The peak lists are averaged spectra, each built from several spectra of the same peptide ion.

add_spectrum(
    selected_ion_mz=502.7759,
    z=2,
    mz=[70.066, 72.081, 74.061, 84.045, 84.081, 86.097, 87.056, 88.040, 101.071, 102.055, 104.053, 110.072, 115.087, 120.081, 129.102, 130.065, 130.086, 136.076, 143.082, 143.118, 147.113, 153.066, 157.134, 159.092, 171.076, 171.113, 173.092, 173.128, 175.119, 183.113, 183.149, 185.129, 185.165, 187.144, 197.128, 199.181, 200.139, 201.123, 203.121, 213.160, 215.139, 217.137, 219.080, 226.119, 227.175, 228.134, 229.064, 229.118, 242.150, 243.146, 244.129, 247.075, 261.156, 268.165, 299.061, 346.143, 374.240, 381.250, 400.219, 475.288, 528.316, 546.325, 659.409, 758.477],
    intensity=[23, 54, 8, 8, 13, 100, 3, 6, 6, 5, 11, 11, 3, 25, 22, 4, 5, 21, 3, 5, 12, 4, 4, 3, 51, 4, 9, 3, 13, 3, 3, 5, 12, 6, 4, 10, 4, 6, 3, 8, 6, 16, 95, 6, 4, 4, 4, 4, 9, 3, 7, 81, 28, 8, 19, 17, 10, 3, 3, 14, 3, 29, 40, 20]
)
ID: DMVLATLNK [0.99]
Modified residues: none | Molecular formula: C43H77N11O14S | Calculated mass: 1003.5372 Da | Share of listed intensity explained: 70% | Organism: Escherichia coli | Order not fixed by the main ion series: D1-M2
Peak identities: 86.097 L/I immonium, 219.080 a2+, 247.075 b2+, 72.081 V immonium, 659.409 y6+, 546.325 y5+, 261.156 y2+, 129.102 y1-H2O+, 758.477 y7+, 346.143 b3+, 475.288 y4+, 84.081 K-NH3 immonium, 147.113 y1+, 185.165 int VL-CO, 104.053 M immonium, 374.240 y3+, 173.092 int AT, 74.061 T immonium, 213.160 int VL, 244.129 y2-NH3+, 88.040 a1+, 187.144 int TL-CO, 215.139 int TL, 130.086 y1-NH3+, 185.129 int LA, 157.134 int LA-CO, 228.134 int LN, 200.139 int LN-CO, 229.064 b2-H2O+, 197.128 int TL-H2O, 87.056 N immonium, 400.219 int ATLN, 528.316 y5-H2O+, 243.146 y2-H2O+

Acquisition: Sample source (organism): Escherichia coli. Fragmentation = HCD.